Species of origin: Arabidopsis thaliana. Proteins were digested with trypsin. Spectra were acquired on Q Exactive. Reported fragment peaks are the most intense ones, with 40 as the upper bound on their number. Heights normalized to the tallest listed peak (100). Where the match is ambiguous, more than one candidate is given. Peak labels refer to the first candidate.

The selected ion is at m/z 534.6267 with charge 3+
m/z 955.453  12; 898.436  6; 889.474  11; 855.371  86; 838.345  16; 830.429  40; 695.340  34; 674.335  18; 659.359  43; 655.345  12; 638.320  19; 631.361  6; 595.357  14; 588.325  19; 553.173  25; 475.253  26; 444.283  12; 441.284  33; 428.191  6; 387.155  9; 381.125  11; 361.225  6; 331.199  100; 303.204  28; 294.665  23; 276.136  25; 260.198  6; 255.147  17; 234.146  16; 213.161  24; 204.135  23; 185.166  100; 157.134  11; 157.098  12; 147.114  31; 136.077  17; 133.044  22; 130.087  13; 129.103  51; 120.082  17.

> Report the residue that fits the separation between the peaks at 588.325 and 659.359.
Taking the difference yields 71.034, in agreement with alanine (A), residue mass 71.037.

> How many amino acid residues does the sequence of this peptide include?
Length: 15 residues.

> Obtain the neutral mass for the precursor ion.
Subtract 1.00728 from the m/z and multiply the result by 3: 1600.858 Da.

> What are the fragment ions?
m/z 129.103: y1-H2O+
m/z 130.087: y1-NH3+
m/z 147.114: y1+
m/z 157.098: y3-H2O++
m/z 234.146: y2+
m/z 294.665: b5++
m/z 331.199: y3+
m/z 387.155: int(GVDD)
m/z 441.284: b4+
m/z 444.283: y4+
m/z 588.325: b5+
m/z 595.357: b6-CH4SO+
m/z 631.361: a6+
m/z 659.359: b6+
m/z 674.335: y6+
m/z 830.429: y8+

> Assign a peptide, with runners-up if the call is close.
KQAIM[Oxidation]AIGVDDIPSK, probability 99%

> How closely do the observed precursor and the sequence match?
Calc. m/z 534.6238, error +5.5 ppm.